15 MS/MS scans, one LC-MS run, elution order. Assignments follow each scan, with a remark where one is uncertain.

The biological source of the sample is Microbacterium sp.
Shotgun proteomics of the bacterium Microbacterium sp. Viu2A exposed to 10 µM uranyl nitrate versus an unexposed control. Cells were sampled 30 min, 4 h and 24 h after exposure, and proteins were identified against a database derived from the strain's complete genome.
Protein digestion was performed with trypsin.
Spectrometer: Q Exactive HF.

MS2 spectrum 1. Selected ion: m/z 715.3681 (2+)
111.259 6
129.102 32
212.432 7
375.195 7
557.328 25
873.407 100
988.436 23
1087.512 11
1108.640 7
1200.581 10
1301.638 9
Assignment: KTLVDPNATDEAR (confidence 99%)
Explained intensity: 78%
Peak assignments: 375.195 [y3] | 557.328 [b5] | 873.407 [y8] | 988.436 [y9] | 1087.512 [y10] | 1200.581 [y11] | 1301.638 [y12]

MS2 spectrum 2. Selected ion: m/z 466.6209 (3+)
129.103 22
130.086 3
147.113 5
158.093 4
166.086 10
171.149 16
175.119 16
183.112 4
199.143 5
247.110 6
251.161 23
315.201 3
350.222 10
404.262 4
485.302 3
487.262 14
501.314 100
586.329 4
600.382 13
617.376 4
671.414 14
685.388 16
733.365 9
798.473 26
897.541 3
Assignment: not identified

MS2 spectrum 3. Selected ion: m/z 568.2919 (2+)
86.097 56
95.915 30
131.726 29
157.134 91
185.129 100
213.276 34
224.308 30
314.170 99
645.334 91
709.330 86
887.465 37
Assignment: LAELGAM[+15.9949]ATSR (confidence 90%)
Explained intensity: 77%
Peak assignments: 86.097 [L/I immonium] | 157.134 [a2] | 185.129 [b2] | 314.170 [b3] | 645.334 [y7-64] | 709.330 [y7]

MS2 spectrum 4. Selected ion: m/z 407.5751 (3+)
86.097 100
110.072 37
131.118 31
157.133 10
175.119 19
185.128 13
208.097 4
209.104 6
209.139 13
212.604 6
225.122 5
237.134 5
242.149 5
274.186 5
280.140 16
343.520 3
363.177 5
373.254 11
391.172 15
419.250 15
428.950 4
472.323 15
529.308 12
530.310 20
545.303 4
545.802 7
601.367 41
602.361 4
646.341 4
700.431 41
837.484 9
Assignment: LQAAHVEVVVR (confidence 99%)
Explained intensity: 72%
Peak assignments: 86.097 [L/I immonium] | 110.072 [H immonium] | 175.119 [y1] | 209.104 [internal-AH] | 209.139 [internal-HV-28] | 225.122 [b2-17] | 237.134 [internal-HV] | 242.149 [b2] | 274.186 [y2] | 280.140 [internal-AAH] | 373.254 [y3] | 419.250 [y7^2] | 472.323 [y4] | 545.802 [y10-17^2] | 601.367 [y5] | 700.431 [y6] | 837.484 [y7]

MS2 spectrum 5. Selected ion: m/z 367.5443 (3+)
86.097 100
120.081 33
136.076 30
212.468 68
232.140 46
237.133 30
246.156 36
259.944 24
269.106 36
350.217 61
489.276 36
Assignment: VHLYVGSIGR (confidence 90%)
Explained intensity: 61%
Peak assignments: 86.097 [L/I immonium] | 136.076 [Y immonium] | 232.140 [y2] | 237.133 [b2] | 350.217 [b3] | 489.276 [y5]

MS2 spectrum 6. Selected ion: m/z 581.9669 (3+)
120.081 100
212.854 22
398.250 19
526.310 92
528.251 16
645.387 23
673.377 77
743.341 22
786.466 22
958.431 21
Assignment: RIQQFLSQNTYM[+15.9949]AK (confidence 90%)
Explained intensity: 95%
Peak assignments: 120.081 [F immonium] | 398.250 [b3] | 526.310 [b4] | 528.251 [y4] | 645.387 [a5] | 673.377 [b5] | 743.341 [y6] | 786.466 [b6] | 958.431 [y8]

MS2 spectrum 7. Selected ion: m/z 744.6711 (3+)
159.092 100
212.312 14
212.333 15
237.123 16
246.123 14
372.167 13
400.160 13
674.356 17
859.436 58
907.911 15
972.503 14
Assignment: SGSWYTYDGDQLGQGKENAR (confidence 60%)
Peak assignments: 159.092 [W immonium] | 400.160 [b4-18] | 674.356 [y6] | 859.436 [y8] | 907.911 [y16^2] | 972.503 [y9]

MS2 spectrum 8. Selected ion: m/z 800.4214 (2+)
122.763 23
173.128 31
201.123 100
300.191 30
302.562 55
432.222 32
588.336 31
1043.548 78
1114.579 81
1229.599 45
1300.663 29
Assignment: SLVADAGAEQLLAEGR (confidence 90%)
Explained intensity: 80%
Peak assignments: 173.128 [a2] | 201.123 [b2] | 300.191 [b3] | 432.222 [y4] | 1043.548 [y10] | 1114.579 [y11] | 1229.599 [y12] | 1300.663 [y13]

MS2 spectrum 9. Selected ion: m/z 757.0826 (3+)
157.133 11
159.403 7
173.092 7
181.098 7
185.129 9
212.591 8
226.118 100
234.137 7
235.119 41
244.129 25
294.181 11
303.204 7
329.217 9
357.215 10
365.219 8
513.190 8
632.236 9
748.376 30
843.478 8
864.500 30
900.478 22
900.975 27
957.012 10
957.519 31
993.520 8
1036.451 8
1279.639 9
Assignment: ATALLDSGANLQRPLWASTGVK (confidence 60%)
Peak assignments: 157.133 [internal-AL-28] | 173.092 [b2] | 185.129 [internal-AL] | 226.118 [b3-18] | 244.129 [b3] | 303.204 [y3] | 329.217 [a4] | 357.215 [b4] | 843.478 [y8-18] | 900.478 [y17^2] | 900.975 [y17^2 13C] | 957.012 [y18^2]
Likely also present: HPDANDPFAALAFK, charge 2, m/z 757.38; its peaks: 235.119 [b2] | 294.181 [y2] | 365.219 [y3] | 864.500 [y8] | 1036.451 [b10] | 1279.639 [y12]

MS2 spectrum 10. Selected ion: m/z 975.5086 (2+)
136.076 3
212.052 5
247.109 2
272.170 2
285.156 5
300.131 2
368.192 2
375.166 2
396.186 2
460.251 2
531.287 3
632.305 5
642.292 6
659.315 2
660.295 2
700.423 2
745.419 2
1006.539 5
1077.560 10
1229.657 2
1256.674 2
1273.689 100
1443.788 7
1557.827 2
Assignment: YTQNGLPVANFTIASTPR (confidence 99%)
Explained intensity: 86%
Peak assignments: 136.076 [Y immonium] | 247.109 [b2-18] | 272.170 [y2] | 285.156 [internal-NGL] | 300.131 [internal-QNG] | 375.166 [b3-18] | 460.251 [y4] | 531.287 [y5] | 659.315 [b6-18] | 660.295 [b6-17] | 745.419 [y7] | 1006.539 [y9] | 1077.560 [y10] | 1256.674 [y12-17] | 1273.689 [y12] | 1443.788 [y14] | 1557.827 [y15]

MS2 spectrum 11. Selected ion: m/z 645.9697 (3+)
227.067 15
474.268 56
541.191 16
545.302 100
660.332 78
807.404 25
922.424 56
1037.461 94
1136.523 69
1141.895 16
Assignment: QDEADKLVDDFDAAVER (confidence 90%)
Explained intensity: 97%
Peak assignments: 227.067 [b2-17] | 474.268 [y4] | 541.191 [b5-18] | 545.302 [y5] | 660.332 [y6] | 807.404 [y7] | 922.424 [y8] | 1037.461 [y9] | 1136.523 [y10]

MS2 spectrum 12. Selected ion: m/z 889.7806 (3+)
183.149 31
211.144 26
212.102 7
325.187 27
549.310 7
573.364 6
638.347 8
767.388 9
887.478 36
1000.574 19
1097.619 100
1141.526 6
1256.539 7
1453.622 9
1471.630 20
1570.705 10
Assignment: NPIFQSHMWDGSAVPLAENIEIAK (confidence 90%)
Explained intensity: 97%
Peak assignments: 183.149 [internal-PI-28] | 211.144 [internal-PI] | 212.102 [b2] | 325.187 [b3] | 549.310 [y10^2] | 573.364 [y5] | 638.347 [internal-PLAENI] | 887.478 [y8] | 1000.574 [y9] | 1097.619 [y10] | 1141.526 [b9] | 1256.539 [b10] | 1453.622 [b13-18] | 1471.630 [b13] | 1570.705 [b14]

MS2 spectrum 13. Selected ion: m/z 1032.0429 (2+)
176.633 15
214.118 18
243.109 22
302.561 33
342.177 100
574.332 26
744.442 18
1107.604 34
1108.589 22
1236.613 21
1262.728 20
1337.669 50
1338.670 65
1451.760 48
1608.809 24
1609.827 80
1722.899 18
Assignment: VNQIGTLTETFDAVSLAQR (confidence 90%)
Explained intensity: 56%
Peak assignments: 214.118 [b2] | 243.109 [internal-NQ] | 342.177 [b3] | 574.332 [y5] | 744.442 [y7] | 1236.613 [y11] | 1337.669 [y12] | 1338.670 [y12 13C] | 1608.809 [y15]

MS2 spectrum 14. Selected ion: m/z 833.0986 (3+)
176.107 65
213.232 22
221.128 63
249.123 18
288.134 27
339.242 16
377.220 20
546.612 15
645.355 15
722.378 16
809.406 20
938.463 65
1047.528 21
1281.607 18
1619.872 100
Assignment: FTGVEGSTVPLKETIESFDAITR (confidence 90%)
Explained intensity: 65%
Peak assignments: 221.128 [a2] | 249.123 [b2] | 288.134 [b3-18] | 722.378 [y6] | 809.406 [y7] | 938.463 [y8] | 1281.607 [y11] | 1619.872 [y14]

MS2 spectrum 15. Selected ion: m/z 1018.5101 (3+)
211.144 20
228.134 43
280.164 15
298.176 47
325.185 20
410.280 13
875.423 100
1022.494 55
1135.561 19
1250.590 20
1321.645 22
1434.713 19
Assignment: INPLSPAEM[+15.9949]VIDHSVIADLFGSENALER (confidence 90%)
Explained intensity: 97%
Peak assignments: 211.144 [internal-PL] | 228.134 [b2] | 280.164 [internal-PLS-18] | 298.176 [internal-PLS] | 325.185 [b3] | 875.423 [y8] | 1022.494 [y9] | 1135.561 [y10] | 1250.590 [y11] | 1321.645 [y12] | 1434.713 [y13]